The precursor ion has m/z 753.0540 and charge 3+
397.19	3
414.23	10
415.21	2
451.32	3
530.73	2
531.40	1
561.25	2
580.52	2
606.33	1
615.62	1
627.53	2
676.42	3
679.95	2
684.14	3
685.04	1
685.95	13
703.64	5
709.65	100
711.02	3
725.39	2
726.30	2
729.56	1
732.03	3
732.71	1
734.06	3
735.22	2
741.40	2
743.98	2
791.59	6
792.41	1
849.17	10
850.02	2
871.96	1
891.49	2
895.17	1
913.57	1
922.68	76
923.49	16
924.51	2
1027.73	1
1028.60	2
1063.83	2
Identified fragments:
| m/z | ion |
|---|---|
| 414.23 | y4 |
| 676.42 | y6 +DM(+15.99) |
| 849.17 | b14^2 |
| 922.68 | b15^2 +M(+15.99) |
| 1063.83 | b18^2 +PNA |
| 415.21 | y4 13C |
Candidates, best first:
1. (+304.21)-VADALTNAVAHVDDM(+15.99)PNAL: 0.85
PTMs: a TMTpro tag on the N-terminus and oxidation on M15 | Formula: C90[13C]7H158N24[15N]2O33S | Theoretical neutral mass: 2256.1381 Da | Precursor error: +0.9 ppm | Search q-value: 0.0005 | Observed mass: 2256.140 Da

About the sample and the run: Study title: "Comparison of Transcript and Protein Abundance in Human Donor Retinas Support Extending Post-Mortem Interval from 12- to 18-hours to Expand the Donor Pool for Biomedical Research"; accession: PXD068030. Material from Homo sapiens was analysed. Conditions of this sample: material: retina (macular punch inferior to fovea); mixed in multiplex: post-mortem interval 12 h and 18 h, 7 donors; fraction: high pH fraction 22% acetonitrile. Protease for the digest: trypsin. Precursors were fragmented using CID; instrument: Orbitrap Eclipse. The fragment scans are low resolution (about ±0.5 m/z).